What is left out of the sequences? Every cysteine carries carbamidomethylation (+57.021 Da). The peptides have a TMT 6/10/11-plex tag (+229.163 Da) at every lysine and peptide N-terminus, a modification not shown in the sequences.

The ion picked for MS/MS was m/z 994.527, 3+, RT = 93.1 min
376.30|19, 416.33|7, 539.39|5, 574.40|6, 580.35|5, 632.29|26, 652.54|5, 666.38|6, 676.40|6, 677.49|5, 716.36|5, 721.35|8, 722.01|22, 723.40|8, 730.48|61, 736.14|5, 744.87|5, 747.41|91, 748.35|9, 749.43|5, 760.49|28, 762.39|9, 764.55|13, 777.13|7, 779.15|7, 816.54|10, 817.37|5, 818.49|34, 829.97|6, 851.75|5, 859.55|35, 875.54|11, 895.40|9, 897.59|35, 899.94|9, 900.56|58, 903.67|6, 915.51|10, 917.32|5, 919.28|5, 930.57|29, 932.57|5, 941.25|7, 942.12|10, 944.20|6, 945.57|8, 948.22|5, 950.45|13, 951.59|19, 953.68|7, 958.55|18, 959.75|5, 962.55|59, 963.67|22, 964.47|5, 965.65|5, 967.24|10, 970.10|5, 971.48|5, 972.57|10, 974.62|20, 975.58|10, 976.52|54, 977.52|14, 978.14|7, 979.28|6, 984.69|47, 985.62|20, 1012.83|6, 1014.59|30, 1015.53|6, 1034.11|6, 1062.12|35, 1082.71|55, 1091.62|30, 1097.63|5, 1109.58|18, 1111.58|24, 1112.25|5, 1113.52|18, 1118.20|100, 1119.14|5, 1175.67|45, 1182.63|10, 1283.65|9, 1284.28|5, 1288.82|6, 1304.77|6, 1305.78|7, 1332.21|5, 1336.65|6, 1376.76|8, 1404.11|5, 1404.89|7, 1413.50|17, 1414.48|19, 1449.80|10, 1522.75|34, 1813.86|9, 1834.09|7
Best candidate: ADTDDAPVPAPAGDQKDVPASEK
How sure: 0.99
Alternatives: n/a
Modifications: only the fixed ones; Elemental formula: C120[13C]12H212N29[15N]3O45; Protein: Nucleobindin-1 (Nucb1, Q02819); Protein positions: 420-442; Organism: Mus musculus; Residues the ladder does not order: A1-D2, T3-D4, P9-A10, P11-A12, G13-D14, Q15-K16, P19-E22
Peak labels:
| m/z | ion |
|---|---|
| 376.30 | y1+ |
| 416.33 | b2+ |
| 574.40 | y3-H2O+ |
| 632.29 | b4+ |
| 730.48 | y9++ |
| 747.41 | b5+ |
| 748.35 | b5+ M+1 |
| 760.49 | y5+ |
| 816.54 | y11++ |
| 818.49 | b6+ |
| 859.55 | y6+ |
| 900.56 | y13++ |
| 915.51 | b7+ |
| 974.62 | y7+ |
| 975.58 | y7+ M+1 |
| 984.69 | y15++ |
| 1014.59 | b8+ |
| 1015.53 | b8+ M+1 |
| 1034.11 | y16++ |
| 1062.12 | b17++ |
| 1082.71 | y17++ |
| 1111.58 | b9+ or b18++ |
| 1118.20 | y18++ |
| 1175.67 | y19++ |
| 1182.63 | b10+ |
| 1283.65 | y21++ |
| 1332.21 | y22-H2O++ |
| 1522.75 | b14+ |

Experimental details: The sample was taken from Mus musculus. The sample: strain: NIH3T3; material: cell lysate; extract: biotinylated 20(S)-hydroxycholesterol probe pulldown; method: TMT6plex labelling, real-time search. Proteins were subjected to digestion with trypsin. Peptide fragmentation: CID. The fragment scans are low resolution (about ±0.5 m/z).